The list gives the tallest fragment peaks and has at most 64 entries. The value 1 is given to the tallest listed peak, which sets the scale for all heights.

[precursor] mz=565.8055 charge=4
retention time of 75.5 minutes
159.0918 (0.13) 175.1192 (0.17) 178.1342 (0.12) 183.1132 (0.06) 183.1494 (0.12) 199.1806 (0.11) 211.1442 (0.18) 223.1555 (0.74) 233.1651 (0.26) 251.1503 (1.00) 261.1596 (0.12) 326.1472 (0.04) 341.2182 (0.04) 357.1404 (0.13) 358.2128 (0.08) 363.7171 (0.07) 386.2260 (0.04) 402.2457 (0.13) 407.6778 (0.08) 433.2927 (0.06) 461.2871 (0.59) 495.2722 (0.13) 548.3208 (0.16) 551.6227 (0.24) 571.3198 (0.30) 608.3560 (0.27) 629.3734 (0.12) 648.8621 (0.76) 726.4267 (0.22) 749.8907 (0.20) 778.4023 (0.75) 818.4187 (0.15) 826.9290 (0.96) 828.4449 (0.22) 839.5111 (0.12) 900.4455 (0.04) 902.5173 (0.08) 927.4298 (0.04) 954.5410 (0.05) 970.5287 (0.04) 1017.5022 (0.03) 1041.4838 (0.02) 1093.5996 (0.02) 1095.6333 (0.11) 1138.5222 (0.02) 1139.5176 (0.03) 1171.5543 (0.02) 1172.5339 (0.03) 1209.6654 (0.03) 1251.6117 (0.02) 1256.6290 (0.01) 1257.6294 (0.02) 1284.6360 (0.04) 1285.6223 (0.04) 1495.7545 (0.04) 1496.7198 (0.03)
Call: HIPLFPGSDWRDLPNIQVR 0.99
Modified residues: none
Calculated monoisotopic mass: 2259.1913 Da
Error: +0.7 ppm
Intensity explained: 80%
Protein match: DNA (cytosine-5)-methyltransferase 1 (Dnmt1, P13864)
Location: 1430-1448
Taxon: Mus musculus
Order not shown by the fragments: H1-I2, P3-L4, S8-D9, W10-R11, N15-I16, Q17-V18
Interpreted peaks: 251.15 = b2, 826.93 = y14++, 648.86 = y10++, 778.40 = y13++, 223.16 = a2, 461.29 = b4, 608.36 = b5, 233.17 = int(LF-CO), 551.62 = y14+++, 726.43 = y6, 749.89 = y12++, 211.14 = int(IP), 175.12 = y1, 818.42 = y14-NH3++, 402.25 = y3, 159.09 = imm. W, 357.14 = int(PGSD), 261.16 = int(LF), 839.51 = y7, 629.37 = y5, 183.15 = int(IP-CO), 358.21 = int(PLF), 363.72 = y6++, 433.29 = a4, 954.54 = y8, 341.22 = int(IQV)

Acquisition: Species of origin: Mus musculus. Sample conditions: material: nuclear extract; extract: GFP-trap immunoprecipitate. Enzymatic digestion was performed using trypsin. Setup: Q Exactive HF-X, HCD.